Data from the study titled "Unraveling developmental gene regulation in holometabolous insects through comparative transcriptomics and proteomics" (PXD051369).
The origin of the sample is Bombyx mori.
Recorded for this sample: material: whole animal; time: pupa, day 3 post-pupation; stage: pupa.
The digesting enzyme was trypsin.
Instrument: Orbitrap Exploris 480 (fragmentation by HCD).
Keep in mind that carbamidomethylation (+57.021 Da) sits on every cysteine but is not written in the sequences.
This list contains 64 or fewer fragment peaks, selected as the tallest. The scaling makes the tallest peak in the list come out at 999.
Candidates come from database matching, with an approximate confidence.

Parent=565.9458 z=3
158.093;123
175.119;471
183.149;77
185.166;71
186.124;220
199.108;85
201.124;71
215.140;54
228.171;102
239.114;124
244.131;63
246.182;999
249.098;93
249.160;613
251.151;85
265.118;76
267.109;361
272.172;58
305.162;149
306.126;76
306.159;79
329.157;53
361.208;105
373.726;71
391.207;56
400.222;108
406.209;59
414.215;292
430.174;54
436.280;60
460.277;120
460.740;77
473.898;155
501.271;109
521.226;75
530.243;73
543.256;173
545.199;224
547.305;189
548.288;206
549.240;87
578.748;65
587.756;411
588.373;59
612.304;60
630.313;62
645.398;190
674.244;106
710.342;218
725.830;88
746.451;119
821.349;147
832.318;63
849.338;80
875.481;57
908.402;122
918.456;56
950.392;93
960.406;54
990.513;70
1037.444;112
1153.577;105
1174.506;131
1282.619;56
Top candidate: YIHEYDETGKVDVK
Posterior probability: 99%
Modifications: none
Molecular formula: C76H114N18O26
Theoretical neutral mass: 1694.8152 Da
Precursor mass error: +0.2 ppm
Order not fixed by the main ion series: Y1-I2, V13-K14
Annotation: 246.182: y2 | 361.208: y3 | 460.277: y4 | 588.373: y5 | 645.398: y6 | 373.726: y7^2 | 875.481: y8 | 990.513: y9 | 1153.577: y10 | 1282.619: y11 | 710.342: y12^2 | 473.898: y12^3 | 414.215: b3 | 543.256: b4 | 821.349: b6 | 950.392: b7 | 725.830: b12^2 | 228.171: y2-H2O | 249.160: a2 | 186.124: GK internal | 239.114: HE-CO internal | 249.098: HE-H2O internal | 251.151: IH internal | 267.109: HE internal | 400.222: GKVD internal | 430.174: HEY internal | 545.199: HEYD internal